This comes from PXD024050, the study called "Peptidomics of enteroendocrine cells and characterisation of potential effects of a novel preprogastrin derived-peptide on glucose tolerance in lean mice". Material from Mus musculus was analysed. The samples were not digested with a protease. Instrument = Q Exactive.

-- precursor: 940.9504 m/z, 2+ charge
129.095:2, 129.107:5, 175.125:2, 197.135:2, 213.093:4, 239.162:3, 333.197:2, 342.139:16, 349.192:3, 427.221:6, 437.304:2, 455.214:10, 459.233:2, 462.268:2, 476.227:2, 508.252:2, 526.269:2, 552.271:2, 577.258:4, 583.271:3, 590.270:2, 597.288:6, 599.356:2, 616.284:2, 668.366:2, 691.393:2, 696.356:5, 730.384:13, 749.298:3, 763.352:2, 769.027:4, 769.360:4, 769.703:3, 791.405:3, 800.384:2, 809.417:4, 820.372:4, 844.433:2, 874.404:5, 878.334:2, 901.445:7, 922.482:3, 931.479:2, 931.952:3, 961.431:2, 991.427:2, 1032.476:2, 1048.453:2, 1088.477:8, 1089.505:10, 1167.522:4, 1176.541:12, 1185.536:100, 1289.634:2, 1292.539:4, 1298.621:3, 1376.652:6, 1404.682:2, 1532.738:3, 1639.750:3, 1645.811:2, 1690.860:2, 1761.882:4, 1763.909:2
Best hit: AAVPDEIPPLEGDEDASR (confidence 90%)
Molecular formula: C79H125N21O32; Monoisotopic mass: 1879.8800 Da; Bonds covered: 8 of 17; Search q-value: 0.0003; Source protein: Heat shock protein HSP 90-beta (Hsp90ab1, P11499); Measured neutral mass: 1879.886 Da
Marked peaks:
455.21  int(PDEI)
577.26  y(5)
583.27  b(6)
696.36  b(7)
749.30  y(7)
820.37  y(15)++
878.33  y(8)
931.95  prec-H2O++
991.43  y(9)
1088.48  y(10)
1167.52  y(11)-H2O
1185.54  y(11)
1298.62  y(12)
1639.75  y(15)